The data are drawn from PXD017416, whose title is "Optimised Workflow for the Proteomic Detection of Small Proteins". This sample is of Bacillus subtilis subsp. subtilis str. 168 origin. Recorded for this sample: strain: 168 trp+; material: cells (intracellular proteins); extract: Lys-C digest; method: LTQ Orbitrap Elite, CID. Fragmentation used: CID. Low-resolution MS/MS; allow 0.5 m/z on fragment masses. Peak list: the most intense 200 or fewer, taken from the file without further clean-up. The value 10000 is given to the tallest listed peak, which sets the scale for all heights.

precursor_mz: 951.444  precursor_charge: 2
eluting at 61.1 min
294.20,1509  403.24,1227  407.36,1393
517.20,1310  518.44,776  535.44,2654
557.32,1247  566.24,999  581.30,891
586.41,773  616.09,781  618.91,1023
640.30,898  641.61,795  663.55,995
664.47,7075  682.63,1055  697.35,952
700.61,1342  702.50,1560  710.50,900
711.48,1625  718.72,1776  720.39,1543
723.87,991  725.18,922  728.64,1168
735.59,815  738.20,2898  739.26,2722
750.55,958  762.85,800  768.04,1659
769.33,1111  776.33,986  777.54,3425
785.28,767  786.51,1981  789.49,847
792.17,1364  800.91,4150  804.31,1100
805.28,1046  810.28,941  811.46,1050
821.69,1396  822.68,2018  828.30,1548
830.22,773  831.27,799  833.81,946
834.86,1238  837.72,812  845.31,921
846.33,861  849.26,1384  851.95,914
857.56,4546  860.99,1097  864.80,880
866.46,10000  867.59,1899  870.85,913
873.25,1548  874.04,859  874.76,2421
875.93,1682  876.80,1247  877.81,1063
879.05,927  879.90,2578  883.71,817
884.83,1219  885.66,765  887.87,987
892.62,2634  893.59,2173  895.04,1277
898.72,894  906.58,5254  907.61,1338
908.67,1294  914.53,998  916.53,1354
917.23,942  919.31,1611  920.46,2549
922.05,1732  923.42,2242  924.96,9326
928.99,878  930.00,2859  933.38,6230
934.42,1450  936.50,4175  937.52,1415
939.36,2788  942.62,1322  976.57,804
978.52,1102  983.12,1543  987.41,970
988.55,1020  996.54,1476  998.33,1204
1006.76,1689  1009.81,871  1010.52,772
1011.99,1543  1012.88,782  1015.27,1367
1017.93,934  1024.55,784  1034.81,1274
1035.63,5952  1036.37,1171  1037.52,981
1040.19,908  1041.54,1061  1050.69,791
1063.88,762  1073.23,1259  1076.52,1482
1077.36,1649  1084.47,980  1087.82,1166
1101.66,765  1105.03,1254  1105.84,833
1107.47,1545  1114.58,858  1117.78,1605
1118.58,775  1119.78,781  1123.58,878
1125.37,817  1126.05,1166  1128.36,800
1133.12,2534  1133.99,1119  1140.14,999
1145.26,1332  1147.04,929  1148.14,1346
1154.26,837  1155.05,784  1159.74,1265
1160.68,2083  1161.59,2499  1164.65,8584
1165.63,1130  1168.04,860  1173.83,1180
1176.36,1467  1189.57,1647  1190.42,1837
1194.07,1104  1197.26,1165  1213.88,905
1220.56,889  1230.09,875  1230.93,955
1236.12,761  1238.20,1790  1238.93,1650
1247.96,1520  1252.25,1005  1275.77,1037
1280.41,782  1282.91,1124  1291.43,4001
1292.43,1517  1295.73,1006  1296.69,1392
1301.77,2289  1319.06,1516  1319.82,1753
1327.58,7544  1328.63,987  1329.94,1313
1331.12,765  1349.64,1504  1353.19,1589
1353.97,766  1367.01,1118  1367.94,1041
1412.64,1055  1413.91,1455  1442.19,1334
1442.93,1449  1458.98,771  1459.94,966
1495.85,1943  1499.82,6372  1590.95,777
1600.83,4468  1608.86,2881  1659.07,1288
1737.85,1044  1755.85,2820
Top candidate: GIMTGN(+0.98)YEEEIEQLFK (prob. 99%)
Mods: deamidation on N6
Elemental formula: C84H128N18O30S
Theoretical neutral mass: 1900.8764 Da
Bonds covered: 13 of 15
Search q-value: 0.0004
Source protein: Methylthioribose-1-phosphate isomerase (mtnA, O31662)
Order taken from the database: G1-I2, G5-N6
Assigned peaks:
  294.20 y2+
  403.24 b4+
  407.36 y3+
  535.44 y4+
  557.32 b6-H2O+
  664.47 y5+
  720.39 b7-H2O+
  777.54 y6+
  800.91 y13++
  857.56 y14-H2O++
  866.46 y14++
  906.58 y7+
  907.61 y7+ isotope
  942.62 prec-H2O++
  978.52 b9-H2O+
  996.54 b9+
  1035.63 y8+
  1107.47 b10-H2O+
  1164.65 y9+
  1165.63 y9+ isotope
  1220.56 b11-H2O+
  1327.58 y10+
  1328.63 y10+ isotope
  1349.64 b12-H2O+
  1499.82 y12+
  1600.83 y13+
  1608.86 b14+
  1737.85 b15-H2O+
  1755.85 b15+